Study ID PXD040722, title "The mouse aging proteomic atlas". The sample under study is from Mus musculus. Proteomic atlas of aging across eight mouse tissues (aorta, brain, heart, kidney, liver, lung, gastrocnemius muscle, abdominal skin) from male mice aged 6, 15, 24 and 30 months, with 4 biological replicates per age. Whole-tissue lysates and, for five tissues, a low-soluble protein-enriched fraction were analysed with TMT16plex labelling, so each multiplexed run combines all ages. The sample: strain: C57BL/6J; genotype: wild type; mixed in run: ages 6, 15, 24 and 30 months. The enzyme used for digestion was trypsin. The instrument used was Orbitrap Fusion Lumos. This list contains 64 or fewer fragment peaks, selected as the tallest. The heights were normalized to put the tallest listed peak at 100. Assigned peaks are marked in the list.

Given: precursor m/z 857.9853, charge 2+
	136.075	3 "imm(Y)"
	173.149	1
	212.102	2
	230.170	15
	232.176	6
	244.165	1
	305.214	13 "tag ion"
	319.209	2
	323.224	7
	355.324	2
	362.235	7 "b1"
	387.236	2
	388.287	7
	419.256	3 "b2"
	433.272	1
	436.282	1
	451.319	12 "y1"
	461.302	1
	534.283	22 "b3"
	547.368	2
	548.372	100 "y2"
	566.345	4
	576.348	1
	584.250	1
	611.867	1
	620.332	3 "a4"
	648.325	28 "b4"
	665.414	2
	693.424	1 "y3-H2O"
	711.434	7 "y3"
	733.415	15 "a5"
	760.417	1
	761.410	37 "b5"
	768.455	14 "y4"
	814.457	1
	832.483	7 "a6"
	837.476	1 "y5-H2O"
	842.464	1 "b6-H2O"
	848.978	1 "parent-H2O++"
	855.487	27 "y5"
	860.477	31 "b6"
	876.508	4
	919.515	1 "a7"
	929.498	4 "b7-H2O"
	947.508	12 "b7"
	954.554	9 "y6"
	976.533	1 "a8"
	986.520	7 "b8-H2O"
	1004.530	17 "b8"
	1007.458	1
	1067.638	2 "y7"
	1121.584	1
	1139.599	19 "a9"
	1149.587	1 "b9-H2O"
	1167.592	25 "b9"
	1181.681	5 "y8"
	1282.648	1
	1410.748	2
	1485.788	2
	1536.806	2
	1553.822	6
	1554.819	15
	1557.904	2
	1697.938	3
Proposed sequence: [+304.2071]-GGN[+0.9840]NLVSGYPK[+304.2071]
Confidence: 99%
Mods: a TMTpro tag on the N-terminus, deamidation on N3 and a TMTpro tag on K11
Calculated mass: 1713.9547 Da
Precursor error: +0.8 ppm
Bonds covered: 10 of 10
Taxon: Mus musculus
Observed mass: 1713.956 Da